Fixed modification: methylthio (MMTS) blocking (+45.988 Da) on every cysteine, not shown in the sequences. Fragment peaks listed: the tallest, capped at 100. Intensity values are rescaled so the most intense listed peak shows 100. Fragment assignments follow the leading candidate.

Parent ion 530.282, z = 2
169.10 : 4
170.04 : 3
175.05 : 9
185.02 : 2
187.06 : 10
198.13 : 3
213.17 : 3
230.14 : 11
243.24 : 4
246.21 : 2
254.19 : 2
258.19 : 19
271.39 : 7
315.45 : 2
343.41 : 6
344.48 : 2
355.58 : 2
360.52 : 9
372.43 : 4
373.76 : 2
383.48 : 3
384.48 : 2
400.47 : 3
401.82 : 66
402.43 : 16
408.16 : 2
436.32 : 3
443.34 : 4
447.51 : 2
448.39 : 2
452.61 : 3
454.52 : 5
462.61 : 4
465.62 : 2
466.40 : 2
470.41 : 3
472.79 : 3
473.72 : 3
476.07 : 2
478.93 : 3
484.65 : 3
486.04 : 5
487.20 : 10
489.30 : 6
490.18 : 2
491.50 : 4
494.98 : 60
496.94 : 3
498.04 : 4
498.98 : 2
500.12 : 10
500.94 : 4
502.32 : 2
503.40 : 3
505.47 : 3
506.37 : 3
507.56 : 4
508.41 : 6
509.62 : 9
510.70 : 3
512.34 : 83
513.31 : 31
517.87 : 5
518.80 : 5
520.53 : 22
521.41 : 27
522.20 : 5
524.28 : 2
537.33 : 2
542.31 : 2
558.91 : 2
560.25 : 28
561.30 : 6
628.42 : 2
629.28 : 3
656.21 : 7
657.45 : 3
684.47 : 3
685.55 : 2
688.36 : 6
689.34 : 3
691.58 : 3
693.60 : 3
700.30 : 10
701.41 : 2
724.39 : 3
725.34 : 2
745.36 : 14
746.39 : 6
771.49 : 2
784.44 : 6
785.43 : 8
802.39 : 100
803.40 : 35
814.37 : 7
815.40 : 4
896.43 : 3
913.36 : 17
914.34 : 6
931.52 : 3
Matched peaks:
* 802.39 = y8
* 401.82 = y8++
* 494.98 = y9++
* 803.40 = y8 iso1
* 560.25 = y5
* 521.41 = parent-H2O++
* 258.19 = b2
* 913.36 = b9
* 745.36 = y7
* 230.14 = a2
* 500.12 = b5
* 700.30 = b7
* 814.37 = b8
* 489.30 = y4
* 561.30 = y5 iso1
* 688.36 = y6
* 746.39 = y7 iso1
* 914.34 = b9 iso1
* 500.94 = b5 iso1
* 815.40 = b8 iso1
* 689.34 = y6 iso1
* 246.21 = y2
* 701.41 = b7 iso1
* 490.18 = y4 iso1
Top hit: AWGGKAENVK
Reliability: 0.99
Also possible: nothing close
Calculated mass: 1058.5509 Da
Matched intensity: 52%

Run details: The sample comes from Bemisia tabaci. Recorded for this sample: material: whole adult insects; medium: cotton seedlings. Peptides were produced with trypsin as the protease. The instrument was LTQ Orbitrap Velos. MS2 resolution: low (0.5 m/z tolerance).